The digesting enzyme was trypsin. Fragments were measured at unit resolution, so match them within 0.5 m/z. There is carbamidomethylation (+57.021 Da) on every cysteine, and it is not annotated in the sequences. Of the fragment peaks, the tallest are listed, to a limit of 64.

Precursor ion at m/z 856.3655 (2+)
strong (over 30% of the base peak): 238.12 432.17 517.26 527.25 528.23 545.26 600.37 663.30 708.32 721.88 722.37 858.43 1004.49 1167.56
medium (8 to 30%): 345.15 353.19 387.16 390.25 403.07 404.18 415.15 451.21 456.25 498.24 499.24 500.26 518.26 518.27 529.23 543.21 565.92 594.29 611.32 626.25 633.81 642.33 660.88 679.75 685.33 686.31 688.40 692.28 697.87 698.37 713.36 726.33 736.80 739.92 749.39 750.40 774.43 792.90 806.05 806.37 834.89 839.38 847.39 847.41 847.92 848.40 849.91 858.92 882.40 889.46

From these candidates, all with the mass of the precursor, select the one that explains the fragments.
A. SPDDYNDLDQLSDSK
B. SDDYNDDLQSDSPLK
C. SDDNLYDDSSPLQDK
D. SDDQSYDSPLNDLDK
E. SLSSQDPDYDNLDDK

Answer: C
The number of matched b and y ions is 2 for A, 2 for B, 10 for C, 3 for D and 2 for E.

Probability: 0.99
Fragment matches: 390.25 is y3; 404.18 is a4; 415.15 is b4-NH3; 432.17 is b4; 517.26 is a5; 527.25 is b5-H2O; 528.23 is b5-NH3; 545.26 is b5; 600.37 is y5; 697.87 is y12++; 708.32 is b6; 774.43 is y7; 806.37 is b7-NH3; 847.41 is prec-H2O++; 889.46 is y8; 1004.49 is y9; 1167.56 is y10